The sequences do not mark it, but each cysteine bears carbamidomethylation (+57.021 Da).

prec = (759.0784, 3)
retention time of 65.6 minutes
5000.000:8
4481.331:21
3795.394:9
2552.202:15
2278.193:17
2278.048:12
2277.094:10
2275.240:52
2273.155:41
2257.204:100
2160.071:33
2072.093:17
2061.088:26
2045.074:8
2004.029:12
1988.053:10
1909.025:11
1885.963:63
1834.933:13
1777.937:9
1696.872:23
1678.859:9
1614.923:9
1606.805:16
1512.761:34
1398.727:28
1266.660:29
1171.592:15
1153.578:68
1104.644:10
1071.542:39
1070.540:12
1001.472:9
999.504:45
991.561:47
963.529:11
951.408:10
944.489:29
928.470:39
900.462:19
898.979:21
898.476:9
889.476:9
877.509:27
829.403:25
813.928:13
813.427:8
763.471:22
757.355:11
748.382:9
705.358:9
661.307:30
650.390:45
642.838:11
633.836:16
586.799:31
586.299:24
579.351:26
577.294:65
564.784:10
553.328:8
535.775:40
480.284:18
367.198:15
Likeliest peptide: TLGHDHPAVAATLNNLAVLYGK (0.99)
Molecular formula: C102H163N29O30
Monoisotopic mass: 2274.2121 Da
Share of listed intensity explained: 58%
Observed mass: 2274.213 Da
Assignments:
1153.578 → b12-H2O
577.294 → b12-H2O^2
991.561 → y9
650.390 → y6
999.504 → b10
535.775 → b11^2
928.470 → b9
1512.761 → b15
586.799 → b12^2 13C
661.307 → b6
1266.660 → b13-H2O
1398.727 → b14
877.509 → y8
2061.088 → y20
579.351 → y5
829.403 → b8
586.299 → b12^2
1696.872 → b17
763.471 → y7
480.284 → y4
2072.093 → b20
633.836 → b13-H2O^2
367.198 → y3
1171.592 → b12
813.928 → b16^2 13C
1070.540 → b11
642.838 → b13^2
1909.025 → b19
1104.644 → y10
1678.859 → b17-H2O
1777.937 → b18-H2O
898.476 → b18^2
1614.923 → y16
889.476 → b18-H2O^2
813.427 → b16^2

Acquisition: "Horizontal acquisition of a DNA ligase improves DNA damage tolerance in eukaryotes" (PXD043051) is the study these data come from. Origin (species): Adineta vaga. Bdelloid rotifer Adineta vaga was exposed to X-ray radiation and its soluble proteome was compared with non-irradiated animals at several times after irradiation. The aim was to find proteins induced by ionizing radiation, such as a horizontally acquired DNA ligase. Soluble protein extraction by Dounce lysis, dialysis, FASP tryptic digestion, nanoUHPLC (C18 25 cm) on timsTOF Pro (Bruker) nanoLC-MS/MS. The sample: material: whole animal soluble protein extract. The digesting enzyme was trypsin. MS instrument: timsTOF Pro.